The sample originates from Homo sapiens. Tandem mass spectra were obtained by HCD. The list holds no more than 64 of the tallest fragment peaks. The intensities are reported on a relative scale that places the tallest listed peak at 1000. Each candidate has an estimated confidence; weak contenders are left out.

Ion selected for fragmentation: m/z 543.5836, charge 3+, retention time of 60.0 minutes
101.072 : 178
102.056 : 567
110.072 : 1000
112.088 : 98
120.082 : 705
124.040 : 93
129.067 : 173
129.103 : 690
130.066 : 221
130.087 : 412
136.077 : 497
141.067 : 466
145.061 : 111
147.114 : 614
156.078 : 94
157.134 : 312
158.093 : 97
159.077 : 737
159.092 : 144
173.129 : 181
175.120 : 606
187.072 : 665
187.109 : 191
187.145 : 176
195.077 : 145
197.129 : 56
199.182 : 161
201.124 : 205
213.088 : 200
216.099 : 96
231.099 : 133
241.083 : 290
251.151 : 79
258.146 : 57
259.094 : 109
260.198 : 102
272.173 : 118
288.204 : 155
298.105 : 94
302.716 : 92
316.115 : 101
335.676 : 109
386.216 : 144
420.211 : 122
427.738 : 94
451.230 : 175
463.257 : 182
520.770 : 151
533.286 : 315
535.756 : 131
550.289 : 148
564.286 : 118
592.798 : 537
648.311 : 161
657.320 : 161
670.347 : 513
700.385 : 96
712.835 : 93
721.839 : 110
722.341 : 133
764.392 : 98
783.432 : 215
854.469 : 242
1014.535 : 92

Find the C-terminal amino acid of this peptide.
Arginine, symbol R.

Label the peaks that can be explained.
102.056 is imm. E | 110.072 is imm. H | 112.088 is imm. R-NH3 | 120.082 is imm. F | 145.061 is int(GS) | 158.093 is y1-NH3 | 159.077 is a2 | 175.120 is y1 | 187.072 is b2 | 231.099 is int(EE-CO) | 241.083 is int(EE-H2O) | 251.151 is int(LH) | 259.094 is int(EE) | 272.173 is y2 | 298.105 is b3-H2O | 316.115 is b3 | 335.676 is y5²⁺ | 386.216 is y3 | 427.738 is y7²⁺ | 463.257 is y8²⁺ | 520.770 is y9²⁺ | 533.286 is y4 | 564.286 is y10²⁺ | 592.798 is y11²⁺ | 648.311 is y12-H2O²⁺ | 657.320 is y12²⁺ | 670.347 is y5 | 712.835 is y13-H2O²⁺ | 721.839 is y13²⁺ | 722.341 is y13²⁺ isotope | 783.432 is y6 | 854.469 is y7

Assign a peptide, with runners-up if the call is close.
{"GEEQ(deam)GSDAALHFNPR": "99%"}

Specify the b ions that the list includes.
b2 and b3.

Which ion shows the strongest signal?
The ion at m/z 110.072 is imm. H, corresponding to the immonium ion of histidine.

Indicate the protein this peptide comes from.
Galectin-7 (LGALS7, P47929), residues 40 to 54.